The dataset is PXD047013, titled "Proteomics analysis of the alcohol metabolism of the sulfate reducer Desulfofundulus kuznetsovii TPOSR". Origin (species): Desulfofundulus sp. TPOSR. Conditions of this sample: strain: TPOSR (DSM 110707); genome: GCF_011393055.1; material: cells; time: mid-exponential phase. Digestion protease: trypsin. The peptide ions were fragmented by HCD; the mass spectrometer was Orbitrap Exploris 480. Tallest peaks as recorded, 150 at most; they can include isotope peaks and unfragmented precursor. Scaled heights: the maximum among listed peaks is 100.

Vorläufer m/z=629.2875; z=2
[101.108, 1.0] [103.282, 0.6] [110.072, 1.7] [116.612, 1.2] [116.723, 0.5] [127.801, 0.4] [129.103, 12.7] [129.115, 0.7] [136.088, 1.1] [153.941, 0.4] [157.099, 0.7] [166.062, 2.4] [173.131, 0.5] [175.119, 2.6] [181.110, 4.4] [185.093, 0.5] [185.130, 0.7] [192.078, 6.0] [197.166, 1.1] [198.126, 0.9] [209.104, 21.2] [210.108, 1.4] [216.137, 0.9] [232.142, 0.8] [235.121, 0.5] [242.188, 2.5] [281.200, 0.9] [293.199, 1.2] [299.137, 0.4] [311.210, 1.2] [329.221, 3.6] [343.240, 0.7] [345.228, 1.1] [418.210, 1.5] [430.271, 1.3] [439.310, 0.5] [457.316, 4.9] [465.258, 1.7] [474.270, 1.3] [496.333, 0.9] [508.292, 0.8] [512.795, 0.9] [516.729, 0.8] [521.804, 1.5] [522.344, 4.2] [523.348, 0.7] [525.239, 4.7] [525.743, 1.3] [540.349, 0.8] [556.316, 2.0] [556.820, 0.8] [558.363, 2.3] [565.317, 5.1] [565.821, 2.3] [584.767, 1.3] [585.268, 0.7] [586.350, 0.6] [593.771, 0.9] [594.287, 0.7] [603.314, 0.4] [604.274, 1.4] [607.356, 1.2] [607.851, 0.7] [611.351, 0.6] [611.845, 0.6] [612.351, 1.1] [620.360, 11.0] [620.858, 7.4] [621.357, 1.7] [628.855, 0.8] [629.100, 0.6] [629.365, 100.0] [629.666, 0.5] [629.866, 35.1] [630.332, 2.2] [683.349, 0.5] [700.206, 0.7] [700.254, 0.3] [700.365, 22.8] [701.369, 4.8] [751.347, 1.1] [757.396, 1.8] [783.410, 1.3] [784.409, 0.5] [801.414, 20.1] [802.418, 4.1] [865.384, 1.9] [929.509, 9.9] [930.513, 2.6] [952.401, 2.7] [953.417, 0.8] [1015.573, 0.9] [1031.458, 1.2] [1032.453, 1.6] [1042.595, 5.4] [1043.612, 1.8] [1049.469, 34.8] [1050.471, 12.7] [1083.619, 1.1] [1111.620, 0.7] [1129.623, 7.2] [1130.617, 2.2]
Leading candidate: AHPSNFGEGEGR [secure]
Elemental formula: C52H76N18O19
Error: +5.6 ppm
Matched intensity: 24%
Backbone bonds with an ion: 9 of 11
Precursor neutral mass: 1256.560 Da
Peak identities:
175.119,y1 +R
232.142,y2 +G
418.210,y4 +GE
604.274,y6 +GE
751.347,y7 +F
865.384,y8 +N
952.401,y9 +S
1049.469,y10 +P
525.239,y10²⁺
593.771,y11²⁺ +H
209.104,b2 +AH
1031.458,y10-H2O
1032.453,y10-NH3
516.729,y10-NH3²⁺
584.767,y11-H2O²⁺
181.110,a2
299.137,int PSN
110.072,immonium H
129.115,immonium R
210.108,b2 13C
525.743,y10²⁺ 13C
585.268,y11-H2O²⁺ 13C
1050.471,y10 13C